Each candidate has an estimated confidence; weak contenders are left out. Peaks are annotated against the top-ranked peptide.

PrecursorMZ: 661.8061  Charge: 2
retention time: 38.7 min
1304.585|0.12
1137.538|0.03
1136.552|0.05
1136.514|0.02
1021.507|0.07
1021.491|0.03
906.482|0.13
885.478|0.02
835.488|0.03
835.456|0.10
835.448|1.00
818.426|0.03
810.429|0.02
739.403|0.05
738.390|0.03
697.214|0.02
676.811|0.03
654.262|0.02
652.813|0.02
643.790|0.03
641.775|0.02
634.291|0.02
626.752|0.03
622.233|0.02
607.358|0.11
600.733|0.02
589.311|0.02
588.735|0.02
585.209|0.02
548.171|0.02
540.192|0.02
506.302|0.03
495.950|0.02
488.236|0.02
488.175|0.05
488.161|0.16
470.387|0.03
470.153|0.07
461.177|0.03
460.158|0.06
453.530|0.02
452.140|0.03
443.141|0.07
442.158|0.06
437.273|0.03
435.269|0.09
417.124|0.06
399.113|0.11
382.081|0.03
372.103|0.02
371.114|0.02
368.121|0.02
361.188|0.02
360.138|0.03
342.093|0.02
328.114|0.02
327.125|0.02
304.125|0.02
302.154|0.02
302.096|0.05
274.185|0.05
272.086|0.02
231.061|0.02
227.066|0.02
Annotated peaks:
- 231.061: internal-DD
- 302.096: b_3
- 361.188: y_6-NH3²⁺
- 399.113: b_4-H2O
- 417.124: b_4
- 435.269: y_3
- 470.153: b_5-H2O
- 488.161: b_5
- 506.302: y_4
- 585.209: b_6
- 607.358: y_5
- 738.390: y_6
- 818.426: y_7-NH3
- 835.448: y_7
- 906.482: y_8
- 1021.507: y_9
- 1136.552: y_10
Call: GEDDAPMTAFIR (0.99)
Modified residues: none
Mass error: +0.3 ppm
Bonds covered: 8 of 11
Protein match: 30S ribosomal protein S1 (CCNA_03702, A0A0H3CCW5)
Observed mass: 1321.598 Da
Termini: one end was not made by the enzyme

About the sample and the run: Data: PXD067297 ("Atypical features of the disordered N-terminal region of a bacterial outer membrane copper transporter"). This one is from Caulobacter vibrioides NA1000. Recorded for this sample: strain: NA1000; medium: PYE. Proteins were digested with trypsin. The instrument was timsTOF Pro.